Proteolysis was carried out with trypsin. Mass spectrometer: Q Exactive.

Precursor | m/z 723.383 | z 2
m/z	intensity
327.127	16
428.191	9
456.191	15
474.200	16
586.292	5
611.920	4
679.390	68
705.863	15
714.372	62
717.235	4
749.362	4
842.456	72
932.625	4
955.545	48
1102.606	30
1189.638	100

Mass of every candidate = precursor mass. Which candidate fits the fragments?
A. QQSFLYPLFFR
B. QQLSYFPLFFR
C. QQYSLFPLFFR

Choose A, QQSFLYPLFFR. For the b and y ions, the match counts are 5 for A, 2 for B and 2 for C.

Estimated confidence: high
Fragment annotation:
m/z 1189.638: y9
m/z 842.456: y6
m/z 679.390: y5
m/z 714.372: precursor-H2O 2+
m/z 955.545: y7
m/z 1102.606: y8
m/z 474.200: b4-NH3
m/z 327.127: b3-NH3
m/z 586.292: b5-H2O
m/z 749.362: b6-H2O